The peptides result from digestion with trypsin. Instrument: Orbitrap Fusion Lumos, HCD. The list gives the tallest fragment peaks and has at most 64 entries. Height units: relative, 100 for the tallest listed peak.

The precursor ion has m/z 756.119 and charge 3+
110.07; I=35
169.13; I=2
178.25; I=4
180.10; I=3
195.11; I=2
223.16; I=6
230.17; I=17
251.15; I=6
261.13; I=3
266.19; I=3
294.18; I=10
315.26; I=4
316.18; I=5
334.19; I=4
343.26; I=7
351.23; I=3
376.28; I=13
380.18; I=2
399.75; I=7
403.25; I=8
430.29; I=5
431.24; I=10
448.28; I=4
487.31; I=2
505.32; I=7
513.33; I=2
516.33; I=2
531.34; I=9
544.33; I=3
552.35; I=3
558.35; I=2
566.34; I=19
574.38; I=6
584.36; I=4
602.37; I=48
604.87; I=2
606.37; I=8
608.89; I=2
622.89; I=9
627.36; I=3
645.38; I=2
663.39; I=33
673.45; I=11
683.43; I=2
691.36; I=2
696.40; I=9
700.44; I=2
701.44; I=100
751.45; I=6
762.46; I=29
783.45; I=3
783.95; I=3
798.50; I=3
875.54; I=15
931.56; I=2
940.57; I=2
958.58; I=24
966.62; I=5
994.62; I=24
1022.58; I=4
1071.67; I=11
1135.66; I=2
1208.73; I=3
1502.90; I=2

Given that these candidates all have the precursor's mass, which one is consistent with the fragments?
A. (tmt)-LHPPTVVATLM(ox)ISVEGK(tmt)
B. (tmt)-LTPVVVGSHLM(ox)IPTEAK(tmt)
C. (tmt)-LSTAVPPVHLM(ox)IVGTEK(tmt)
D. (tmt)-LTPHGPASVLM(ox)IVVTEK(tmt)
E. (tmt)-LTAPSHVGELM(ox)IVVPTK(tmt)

Answer: C

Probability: 0.99
Peak labels:
110.07 → Imm-H
195.11 → internal PP
223.16 → internal HL-28
230.17 → tag ion
251.15 → internal HL
261.13 → internal LM(ox)
294.18 → internal VPP
315.26 → a1
334.19 → internal PVH
343.26 → b1
376.28 → y1
430.29 → b2
431.24 → internal PPVH
487.31 → y2-18
505.32 → y2
513.33 → b3-18
531.34 → b3
544.33 → internal PPVHL
566.34 → b9^2
574.38 → a4
584.36 → b4-18
602.37 → b4
606.37 → y3
622.89 → b10^2
645.38 → y4-18
663.39 → y4
673.45 → a5
683.43 → b5-18
691.36 → internal PPVHLM(ox)
696.40 → b11^2
701.44 → b5
751.45 → y12-64^2
762.46 → y5
783.45 → y12^2
783.95 → y12^2 13C
798.50 → b6
875.54 → y6
958.58 → y7-64
966.62 → a8
994.62 → b8
1022.58 → y7
1071.67 → y8-64
1135.66 → y8
1208.73 → y9-64